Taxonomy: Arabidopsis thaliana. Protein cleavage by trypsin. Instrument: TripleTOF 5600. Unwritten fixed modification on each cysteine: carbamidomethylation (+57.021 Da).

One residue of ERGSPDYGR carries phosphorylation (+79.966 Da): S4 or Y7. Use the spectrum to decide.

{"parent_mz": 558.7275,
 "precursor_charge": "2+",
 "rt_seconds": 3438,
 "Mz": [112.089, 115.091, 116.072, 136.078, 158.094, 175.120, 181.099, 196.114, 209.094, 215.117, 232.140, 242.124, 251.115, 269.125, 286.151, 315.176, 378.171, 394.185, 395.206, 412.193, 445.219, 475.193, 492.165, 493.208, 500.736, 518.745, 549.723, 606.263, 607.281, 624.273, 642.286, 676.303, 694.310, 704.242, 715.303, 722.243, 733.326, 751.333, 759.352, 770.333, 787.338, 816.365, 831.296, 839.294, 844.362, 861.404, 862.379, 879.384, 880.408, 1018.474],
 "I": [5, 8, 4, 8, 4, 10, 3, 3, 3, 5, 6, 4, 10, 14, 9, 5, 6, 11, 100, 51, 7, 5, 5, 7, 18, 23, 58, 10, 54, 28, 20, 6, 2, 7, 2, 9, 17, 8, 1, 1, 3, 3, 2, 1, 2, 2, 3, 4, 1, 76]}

The peptide is ERGS[Phospho]PDYGR; the site is S4. The fragment evidence, y3 at 395.206, y5 at 607.281 and b6 at 722.243, agrees with S4 but not with Y7.

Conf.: 0.99
Annotated peaks:
* 136.078 = immonium Y
* 158.094 = y1-NH3
* 175.120 = y1
* 215.117 = y2-NH3
* 232.140 = y2
* 269.125 = b2-NH3
* 286.151 = b2
* 315.176 = a3
* 378.171 = y3-NH3
* 395.206 = y3
* 412.193 = b4-H3PO4
* 445.219 = y8-H3PO4 2+
* 492.165 = b4-H2O
* 493.208 = y4-NH3
* 549.723 = prec-H2O 2+
* 607.281 = y5
* 624.273 = b6-H3PO4
* 676.303 = y6-H3PO4
* 704.242 = b6-H2O
* 722.243 = b6
* 733.326 = y7-H3PO4
* 787.338 = b7-H3PO4
* 831.296 = y7
* 844.362 = b8-H3PO4